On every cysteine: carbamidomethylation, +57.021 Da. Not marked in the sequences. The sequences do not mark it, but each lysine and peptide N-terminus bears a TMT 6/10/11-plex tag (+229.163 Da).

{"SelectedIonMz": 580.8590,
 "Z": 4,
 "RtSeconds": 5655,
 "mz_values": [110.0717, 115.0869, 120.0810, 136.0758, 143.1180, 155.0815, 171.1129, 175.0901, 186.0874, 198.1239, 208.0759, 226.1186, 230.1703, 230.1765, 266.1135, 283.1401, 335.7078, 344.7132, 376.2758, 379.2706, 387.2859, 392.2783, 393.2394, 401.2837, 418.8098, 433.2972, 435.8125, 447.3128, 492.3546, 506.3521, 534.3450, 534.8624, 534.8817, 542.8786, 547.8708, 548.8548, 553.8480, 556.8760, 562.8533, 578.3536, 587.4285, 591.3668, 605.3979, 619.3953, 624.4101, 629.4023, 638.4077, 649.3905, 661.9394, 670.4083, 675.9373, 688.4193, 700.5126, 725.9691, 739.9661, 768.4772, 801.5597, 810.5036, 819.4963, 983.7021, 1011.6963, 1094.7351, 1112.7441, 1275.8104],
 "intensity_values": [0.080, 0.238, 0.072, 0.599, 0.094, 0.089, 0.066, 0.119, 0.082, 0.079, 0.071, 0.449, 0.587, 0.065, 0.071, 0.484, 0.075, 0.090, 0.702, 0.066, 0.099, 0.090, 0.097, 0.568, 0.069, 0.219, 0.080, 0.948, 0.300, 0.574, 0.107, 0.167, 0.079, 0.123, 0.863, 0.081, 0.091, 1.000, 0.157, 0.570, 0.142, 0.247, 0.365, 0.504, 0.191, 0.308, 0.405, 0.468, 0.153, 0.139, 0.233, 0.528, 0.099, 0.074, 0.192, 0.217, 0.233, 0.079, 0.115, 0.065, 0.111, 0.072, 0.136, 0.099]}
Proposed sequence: TVLQRPLSLIQGPPGTGK (very strong, 99%)
Elemental formula: C99[13C]8H184N26[15N]2O28
Theoretical neutral mass: 2319.4044 Da
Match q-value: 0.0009
Source protein: Regulator of nonsense transcripts 1 (UPF1, Q92900)
Residues: 492-509
Organism: Homo sapiens
Neutral mass: 2319.407 Da
Peak labels: 230.1703 (intact tag); 283.1401 (internal QGP); 335.7078 (y5-18^2); 344.7132 (y5^2); 376.2758 (y1); 393.2394 (y6^2); 433.2972 (y2); 534.3450 (y3); 553.8480 (b8-18^2); 562.8533 (b8^2); 591.3668 (y4); 619.3953 (b9^2); 670.4083 (y5-18); 675.9373 (b10^2); 688.4193 (y5); 739.9661 (b11^2); 768.4772 (b12^2); 810.5036 (b5-17)
Apparently also in the isolation window: KLTPITYPQGLAMAK (4+, m/z 580.61): 447.3128 (y2); 578.3536 (y3); 649.3905 (y4); 700.5126 (b2); 801.5597 (b3); 819.4963 (y6); 1011.6963 (b5); 1112.7441 (b6); 1275.8104 (b7)

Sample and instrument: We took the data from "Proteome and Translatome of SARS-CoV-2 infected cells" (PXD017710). Sample organism: Homo sapiens. The sample: run type: fraction series; material: cells; fraction: 8. The digestion used trypsin. Fragmentation: HCD; instrument: Q Exactive HF.